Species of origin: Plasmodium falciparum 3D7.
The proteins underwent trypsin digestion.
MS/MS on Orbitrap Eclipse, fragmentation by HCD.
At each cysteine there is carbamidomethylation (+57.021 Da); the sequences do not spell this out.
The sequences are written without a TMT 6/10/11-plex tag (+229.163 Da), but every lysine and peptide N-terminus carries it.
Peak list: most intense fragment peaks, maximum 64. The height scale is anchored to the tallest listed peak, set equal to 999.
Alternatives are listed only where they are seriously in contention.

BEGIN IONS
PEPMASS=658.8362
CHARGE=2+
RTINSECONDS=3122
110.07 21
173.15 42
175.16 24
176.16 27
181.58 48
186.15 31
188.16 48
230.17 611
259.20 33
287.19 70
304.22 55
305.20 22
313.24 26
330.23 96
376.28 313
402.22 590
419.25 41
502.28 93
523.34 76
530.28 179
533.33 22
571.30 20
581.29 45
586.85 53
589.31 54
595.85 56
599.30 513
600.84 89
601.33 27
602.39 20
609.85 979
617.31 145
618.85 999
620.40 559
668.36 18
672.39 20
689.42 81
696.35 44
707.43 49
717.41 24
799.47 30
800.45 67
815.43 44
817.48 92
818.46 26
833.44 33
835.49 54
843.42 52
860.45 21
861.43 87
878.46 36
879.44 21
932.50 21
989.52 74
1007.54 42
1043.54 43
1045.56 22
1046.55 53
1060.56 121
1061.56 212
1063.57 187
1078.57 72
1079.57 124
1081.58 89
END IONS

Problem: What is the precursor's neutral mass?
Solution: Computed: 1315.658 Da. Method: (m/z − 1.00728) × 2.

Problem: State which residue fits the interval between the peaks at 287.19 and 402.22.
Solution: Measured gap 115.03 versus residue mass 115.03: a match to aspartate (D).

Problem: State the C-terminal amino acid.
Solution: Lysine, i.e. K.

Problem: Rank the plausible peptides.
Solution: GDQS[Phospho]PFK (near certain, 99%)

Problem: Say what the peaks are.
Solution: 376.28 y1, 523.34 y2, 620.40 y3, 287.19 b1, 402.22 b2, 530.28 b3, 602.39 y3-H2O, 689.42 y4-H3PO4, 817.48 y5-H3PO4, 932.50 y6-H3PO4, 599.30 b4-H3PO4, 696.35 b5-H3PO4, 843.42 b6-H3PO4, 259.20 a1, 502.28 a3, 609.85 p-H3PO4^2, 230.17 tag ion

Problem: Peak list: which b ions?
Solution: b1, b2 and b3.

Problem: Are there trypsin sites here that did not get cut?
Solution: Zero missed sites.

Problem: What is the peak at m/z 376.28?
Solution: The peak at m/z 376.28 is the ion y1, which here means the last residue (K), charge 1+.